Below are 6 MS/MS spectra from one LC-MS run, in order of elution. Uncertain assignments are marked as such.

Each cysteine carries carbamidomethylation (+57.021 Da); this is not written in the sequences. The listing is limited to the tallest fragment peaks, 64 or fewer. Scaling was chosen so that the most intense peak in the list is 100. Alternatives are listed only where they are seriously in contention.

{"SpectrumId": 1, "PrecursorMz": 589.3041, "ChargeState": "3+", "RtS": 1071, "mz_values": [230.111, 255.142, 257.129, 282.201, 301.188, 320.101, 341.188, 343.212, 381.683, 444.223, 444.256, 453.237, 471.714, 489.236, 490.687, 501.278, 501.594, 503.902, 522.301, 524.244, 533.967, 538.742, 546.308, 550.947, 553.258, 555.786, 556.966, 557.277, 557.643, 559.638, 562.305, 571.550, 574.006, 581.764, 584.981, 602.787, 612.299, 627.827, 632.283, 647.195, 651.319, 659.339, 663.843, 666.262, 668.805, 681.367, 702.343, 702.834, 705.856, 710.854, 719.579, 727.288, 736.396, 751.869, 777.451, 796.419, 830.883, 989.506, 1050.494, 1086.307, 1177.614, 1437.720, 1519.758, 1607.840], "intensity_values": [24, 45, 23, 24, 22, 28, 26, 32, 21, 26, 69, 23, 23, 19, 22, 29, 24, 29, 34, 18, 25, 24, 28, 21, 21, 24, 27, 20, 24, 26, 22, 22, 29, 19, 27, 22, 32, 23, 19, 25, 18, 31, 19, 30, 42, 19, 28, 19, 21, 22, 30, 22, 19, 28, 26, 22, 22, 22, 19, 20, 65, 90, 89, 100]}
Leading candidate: GTAVTLHQNGQNTTAPR
Est. probability: 0.90
Measured neutral mass: 1764.890 Da
Residues the ladder does not order: G1-T2, T5-L6, H7-Q11, N12-T13, A15-R17
Fragment matches:
ion	m/z
b3	230.11
y2-NH3	255.14
y3	343.21
y4	444.26
b12-NH3++	602.79
y11++	612.30
y6	659.34
y13-NH3++	710.85
y13	1437.72
y14-NH3	1519.76
y15	1607.84

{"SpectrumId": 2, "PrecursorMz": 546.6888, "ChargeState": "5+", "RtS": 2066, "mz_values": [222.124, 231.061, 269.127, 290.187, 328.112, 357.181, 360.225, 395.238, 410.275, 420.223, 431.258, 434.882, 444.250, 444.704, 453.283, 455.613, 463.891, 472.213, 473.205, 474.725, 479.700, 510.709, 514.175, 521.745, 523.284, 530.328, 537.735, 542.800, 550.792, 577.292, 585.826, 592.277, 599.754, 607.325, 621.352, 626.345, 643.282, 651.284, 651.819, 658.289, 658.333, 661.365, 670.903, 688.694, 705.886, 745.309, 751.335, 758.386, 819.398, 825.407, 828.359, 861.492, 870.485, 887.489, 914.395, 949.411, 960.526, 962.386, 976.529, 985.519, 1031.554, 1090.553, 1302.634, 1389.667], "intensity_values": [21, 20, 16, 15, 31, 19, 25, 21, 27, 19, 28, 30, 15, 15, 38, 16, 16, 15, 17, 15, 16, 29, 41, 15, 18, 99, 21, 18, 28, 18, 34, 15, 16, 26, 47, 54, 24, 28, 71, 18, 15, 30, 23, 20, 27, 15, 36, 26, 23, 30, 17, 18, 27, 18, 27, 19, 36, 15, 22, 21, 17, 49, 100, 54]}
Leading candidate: AGKPVYSEKPLAVSPDDADKMVAAAAK
Est. probability: 0.90
Measured neutral mass: 2728.408 Da
Residues the ladder does not order: A1-V5, Y6-K9, P10-L11, P15-D16, D17-D19, A24-K27
Fragment matches:
ion	m/z
DD internal	231.06
PDD internal	328.11
y4	360.23
y8++	395.24
KPLA internal	410.28
y5	431.26
y13+++	434.88
b5	453.28
y14+++	463.89
PDDAD internal	514.18
y6	530.33
b11++	585.83
b12++	621.35
y13++	651.82
y7	661.37
b14-NH3++	705.89
b9	960.53
y11	1090.55
y13	1302.63
y14	1389.67

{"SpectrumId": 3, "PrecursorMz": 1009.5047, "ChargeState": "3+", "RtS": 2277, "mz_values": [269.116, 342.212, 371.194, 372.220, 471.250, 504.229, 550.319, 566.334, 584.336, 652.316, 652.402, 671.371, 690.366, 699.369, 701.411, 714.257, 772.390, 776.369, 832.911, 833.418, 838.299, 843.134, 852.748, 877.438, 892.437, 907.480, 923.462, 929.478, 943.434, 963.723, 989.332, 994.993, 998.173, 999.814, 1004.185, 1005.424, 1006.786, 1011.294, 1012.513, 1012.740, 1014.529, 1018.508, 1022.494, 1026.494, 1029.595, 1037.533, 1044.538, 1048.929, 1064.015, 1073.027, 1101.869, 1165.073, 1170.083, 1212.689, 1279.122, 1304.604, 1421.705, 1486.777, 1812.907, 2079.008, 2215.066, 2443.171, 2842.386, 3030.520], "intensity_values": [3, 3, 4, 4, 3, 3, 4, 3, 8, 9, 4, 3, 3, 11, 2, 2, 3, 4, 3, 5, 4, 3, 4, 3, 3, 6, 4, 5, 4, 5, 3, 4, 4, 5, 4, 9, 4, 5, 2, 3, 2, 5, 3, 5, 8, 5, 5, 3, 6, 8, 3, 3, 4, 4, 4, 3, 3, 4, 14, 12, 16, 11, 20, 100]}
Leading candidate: ALGQTIDIHAGGIDLTFPHHENEVAQSR
Est. probability: 0.90
Measured neutral mass: 3025.492 Da
Residues the ladder does not order: A1-L2, G3-T5, H9-D14, T16-F17, P18-R28
Fragment matches:
ion	m/z
b5	471.25
b6-H2O	566.33
b6	584.34
y11++	652.32
a7	671.37
b7	699.37
y13++	776.37
y14++	832.91
y14++ 13C	833.42
y18-H2O++	994.99
y26++	1421.71
y20	2215.07
y22	2443.17
y26	2842.39

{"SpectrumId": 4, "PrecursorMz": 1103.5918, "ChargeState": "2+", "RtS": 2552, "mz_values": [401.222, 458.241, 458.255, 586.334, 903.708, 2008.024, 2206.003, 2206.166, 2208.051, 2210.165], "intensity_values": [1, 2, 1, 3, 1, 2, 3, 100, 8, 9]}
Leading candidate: VVMAGKPFGQIYDLAVAEAAR
Est. probability: 0.60
Alternatives: something else (0.40)
Measured neutral mass: 2205.169 Da
Fragment matches:
ion	m/z
b4	401.22
b5	458.24
b6	586.33
y19	2008.02
precursor	2206.17

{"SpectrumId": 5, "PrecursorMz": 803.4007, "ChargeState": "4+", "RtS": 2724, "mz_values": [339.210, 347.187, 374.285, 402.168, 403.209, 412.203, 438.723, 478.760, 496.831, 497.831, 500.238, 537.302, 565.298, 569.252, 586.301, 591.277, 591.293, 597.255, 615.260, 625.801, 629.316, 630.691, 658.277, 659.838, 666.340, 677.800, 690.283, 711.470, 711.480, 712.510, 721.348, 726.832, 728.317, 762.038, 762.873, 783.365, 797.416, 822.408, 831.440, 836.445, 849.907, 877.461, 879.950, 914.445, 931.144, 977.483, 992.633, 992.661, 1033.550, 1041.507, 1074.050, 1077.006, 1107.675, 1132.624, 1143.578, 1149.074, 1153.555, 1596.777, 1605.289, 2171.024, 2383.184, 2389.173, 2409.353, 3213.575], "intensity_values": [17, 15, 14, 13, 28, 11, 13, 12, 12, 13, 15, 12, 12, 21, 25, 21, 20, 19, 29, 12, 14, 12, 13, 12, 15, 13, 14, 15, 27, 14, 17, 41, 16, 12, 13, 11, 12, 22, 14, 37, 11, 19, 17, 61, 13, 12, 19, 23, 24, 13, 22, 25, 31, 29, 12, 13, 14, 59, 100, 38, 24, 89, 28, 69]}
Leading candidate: AVRPCHTPFDGDVVFALASGAKPLGEDPMR
Est. probability: 0.90
Measured neutral mass: 3209.574 Da
Residues the ladder does not order: A1-H6, P8-D10, G11-V13, V14-F15, A16-A18, S19-K22, P23-L24, G25-D27, P28-R30
Fragment matches:
ion	m/z
y3	403.21
y4-H2O	500.24
b10++	591.28
y12++	629.32
b6	721.35
b13++	726.83
b7	822.41
b24+++	836.45
b15++	849.91
y17++	879.95
y8	914.45
b18++	977.48
b22++	1149.07
y11-NH3	1153.56
y23	2389.17

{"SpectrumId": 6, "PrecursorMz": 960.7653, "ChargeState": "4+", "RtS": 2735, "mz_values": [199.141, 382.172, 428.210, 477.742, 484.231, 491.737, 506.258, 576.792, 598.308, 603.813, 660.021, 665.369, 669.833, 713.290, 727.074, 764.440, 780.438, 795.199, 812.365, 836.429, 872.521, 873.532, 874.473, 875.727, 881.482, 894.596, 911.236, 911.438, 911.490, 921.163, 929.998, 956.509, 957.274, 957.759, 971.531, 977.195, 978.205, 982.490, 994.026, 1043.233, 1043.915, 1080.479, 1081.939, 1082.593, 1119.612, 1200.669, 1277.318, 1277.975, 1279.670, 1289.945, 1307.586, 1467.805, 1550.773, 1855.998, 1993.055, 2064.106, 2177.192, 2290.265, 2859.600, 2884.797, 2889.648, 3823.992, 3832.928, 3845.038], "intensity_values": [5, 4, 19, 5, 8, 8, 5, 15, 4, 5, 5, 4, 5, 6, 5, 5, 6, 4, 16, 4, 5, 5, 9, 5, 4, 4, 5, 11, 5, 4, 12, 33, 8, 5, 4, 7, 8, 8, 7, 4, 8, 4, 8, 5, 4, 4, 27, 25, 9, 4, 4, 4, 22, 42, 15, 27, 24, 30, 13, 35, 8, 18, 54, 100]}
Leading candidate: AGAFHNDVVAVANANVLLAHPQAFATRPDLLAELSAR
Est. probability: 0.90
Measured neutral mass: 3839.032 Da
Residues the ladder does not order: A1-H5, N6-D7, V11-A12, N13-V16, P21-A23, F24-D29, L30-R37
Fragment matches:
ion	m/z
b5	484.23
b10++	491.74
b12++	576.79
b7	713.29
y14++	780.44
b8	812.37
y8	872.52
y8 13C	873.53
b9	911.44
precursor-NH3++++	956.51
y28+++	977.20
b10	982.49
y30+++	1043.23
y32+++	1119.61
b16	1550.77
y17	1856.00
y18	1993.06
y19	2064.11
y20	2177.19
y21	2290.27

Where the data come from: Source organism: Caulobacter vibrioides NA1000. Sample conditions: strain: NA1000; material: whole cells. Peptides were generated by digestion with trypsin. Run on timsTOF Pro.